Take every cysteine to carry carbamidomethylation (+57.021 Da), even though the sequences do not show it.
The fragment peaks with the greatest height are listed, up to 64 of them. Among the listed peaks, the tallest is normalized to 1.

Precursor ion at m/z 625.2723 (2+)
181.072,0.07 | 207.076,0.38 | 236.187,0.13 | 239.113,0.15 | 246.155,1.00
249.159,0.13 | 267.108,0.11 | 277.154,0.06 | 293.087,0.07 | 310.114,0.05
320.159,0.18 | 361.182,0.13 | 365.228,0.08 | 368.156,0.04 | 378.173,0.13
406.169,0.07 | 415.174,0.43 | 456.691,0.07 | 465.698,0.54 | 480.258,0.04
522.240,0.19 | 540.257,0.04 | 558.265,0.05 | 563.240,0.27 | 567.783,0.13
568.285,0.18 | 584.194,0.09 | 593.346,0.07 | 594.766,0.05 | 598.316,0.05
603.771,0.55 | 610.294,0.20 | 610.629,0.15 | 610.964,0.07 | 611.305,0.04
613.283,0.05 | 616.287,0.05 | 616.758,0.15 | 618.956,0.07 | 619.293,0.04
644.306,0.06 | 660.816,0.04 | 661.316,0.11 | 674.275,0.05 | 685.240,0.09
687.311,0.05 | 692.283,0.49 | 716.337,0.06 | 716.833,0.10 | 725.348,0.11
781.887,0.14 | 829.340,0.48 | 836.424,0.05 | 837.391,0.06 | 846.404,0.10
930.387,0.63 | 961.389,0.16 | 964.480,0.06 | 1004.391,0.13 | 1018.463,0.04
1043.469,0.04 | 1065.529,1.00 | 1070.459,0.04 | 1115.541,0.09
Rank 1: (+43.01)-YITHESDDAR (prob. 0.99)
Mass error: -5.6 ppm
Precursor neutral mass: 1248.530 Da
Residues the ladder does not order: S6-D7, A9-R10
Annotation: b1 at 207.076, internal TH at 239.113, y2 at 246.155, internal HE at 267.108, b2 at 320.159, y3 at 361.182, internal THE at 368.156, y7-H2O++ at 406.169, y7++ at 415.174, y8-H2O++ at 456.691, y8++ at 465.698, y9++ at 522.240, b4-H2O at 540.257, b4 at 558.265, y5 at 563.240, precursor-NH3++ at 616.758, y6-H2O at 674.275, b5 at 687.311, y6 at 692.283, y7 at 829.340, y8 at 930.387, b8 at 1004.391, y9 at 1043.469

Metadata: Biological source: Homo sapiens. Recorded for this sample: strain: BT-474; material: cultured breast cancer cells; extract: full proteome, hydrophilic strong anion exchange fractionation; fraction: 19. The digesting enzyme was trypsin. Fragmentation method: HCD.